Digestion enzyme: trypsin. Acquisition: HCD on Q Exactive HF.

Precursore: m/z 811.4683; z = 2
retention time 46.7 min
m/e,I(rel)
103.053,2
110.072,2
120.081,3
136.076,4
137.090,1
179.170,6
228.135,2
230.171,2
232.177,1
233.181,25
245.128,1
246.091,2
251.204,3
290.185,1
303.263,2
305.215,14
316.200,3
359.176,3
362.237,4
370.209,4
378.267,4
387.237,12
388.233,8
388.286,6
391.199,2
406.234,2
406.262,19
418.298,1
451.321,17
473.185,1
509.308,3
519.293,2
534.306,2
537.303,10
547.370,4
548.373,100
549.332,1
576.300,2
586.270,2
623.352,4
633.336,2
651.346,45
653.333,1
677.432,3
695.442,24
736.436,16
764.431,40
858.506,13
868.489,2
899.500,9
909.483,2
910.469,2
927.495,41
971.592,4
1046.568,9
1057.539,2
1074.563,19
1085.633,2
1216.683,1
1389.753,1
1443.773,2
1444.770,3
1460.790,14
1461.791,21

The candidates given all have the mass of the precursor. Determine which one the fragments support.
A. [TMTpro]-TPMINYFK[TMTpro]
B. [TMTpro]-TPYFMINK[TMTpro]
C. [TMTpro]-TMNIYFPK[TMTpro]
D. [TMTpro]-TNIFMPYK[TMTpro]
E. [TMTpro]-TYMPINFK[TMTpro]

[TMTpro]-TMNIYFPK[TMTpro], candidate C. Totals of matched b and y ions: 3 for A, 3 for B, 13 for C, 3 for D and 3 for E.

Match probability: 99%
Explained peaks:
F immonium 120.081
Y immonium 136.076
internal NI 228.135
internal FP 245.128
internal MN 246.091
whole tag 305.215
internal MNI 359.176
a1 378.267
internal NIY 391.199
b1 406.262
y1 451.321
a2 509.308
b2-H2O 519.293
b2 537.303
y2 548.373
a3 623.352
b3-H2O 633.336
b3 651.346
y3-H2O 677.432
y3 695.442
a4 736.436
b4 764.431
y4 858.506
a5 899.500
b5-H2O 909.483
b5-NH3 910.469
b5 927.495
y5 971.592
a6 1046.568
b6-NH3 1057.539
b6 1074.563
y6 1085.633
y7 1216.683